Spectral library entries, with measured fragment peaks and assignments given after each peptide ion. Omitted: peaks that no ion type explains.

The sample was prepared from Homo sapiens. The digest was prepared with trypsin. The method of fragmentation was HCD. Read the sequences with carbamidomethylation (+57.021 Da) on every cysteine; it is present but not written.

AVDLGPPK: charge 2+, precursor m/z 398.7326
```
127.087;6 <int(GP-CO)>
129.102;5 <y1-H2O>
130.086;5 <y1-NH3>
143.118;100 <a2>
147.113;8 <y1>
155.082;7 <int(GP)>
171.113;29 <b2>
187.108;8 <int(VD-CO)>
201.123;5 <int(DL-CO)>
215.103;4 <int(VD)>
226.155;4 <y2-H2O>
229.119;2 <int(DL)>
244.166;10 <y2>
252.134;2 <int(GPP)>
286.140;18 <b3>
323.209;3 <y3-H2O>
341.219;36 <y3>
363.213;1 <y7^2>
380.231;1 <y4-H2O>
383.193;3 <int(DLGP)>
511.324;20 <y5>
608.341;3 <y6-H2O>
626.351;81 <y6>
725.419;5 <y7>
```
Confidence: 99%

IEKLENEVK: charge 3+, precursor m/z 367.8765
```
102.055;13 <imm E>
129.102;100 <y1-H2O>
130.086;41 <y1-NH3>
147.113;48 <y1>
215.139;18 <a2>
243.133;6 <b2>
246.180;20 <y2>
353.219;8 <b3-H2O>
357.214;4 <y3-H2O>
373.132;4 <int(ENE)>
421.731;5 <y7-NH3^2>
430.248;10 <y7^2>
485.762;16 <y8-H2O^2>
489.269;9 <y4>
601.291;9 <y5-NH3>
618.308;17 <y5>
714.372;6 <y6-NH3>
731.396;28 <y6>
```
Confidence: 99%

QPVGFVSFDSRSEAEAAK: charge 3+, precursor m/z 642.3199
```
120.081;43 <imm F>
129.103;49 <y1-H2O>
130.087;24 <y1-NH3>
147.113;59 <y1>
157.097;12 <int(VG)>
200.139;7 <y2-H2O>
201.123;22 <y2-NH3>
208.108;17 <b2-H2O>
209.092;13 <b2-NH3>
218.150;19 <y2>
226.119;6 <b2>
289.188;13 <y3>
304.166;6 <int(VGF)>
365.184;34 <b4-NH3>
474.742;62 <y9^2>
512.249;13 <b5-NH3>
636.315;100 <prec-H2O^3>
649.305;79 <y12^2>
698.839;65 <y13^2>
772.379;17 <y14^2>
800.886;50 <y15^2>
845.397;24 <b16-H2O^2>
850.419;21 <y16^2>
880.909;15 <b17-H2O^2>
959.462;24 <b9-H2O>
```
Confidence: 99%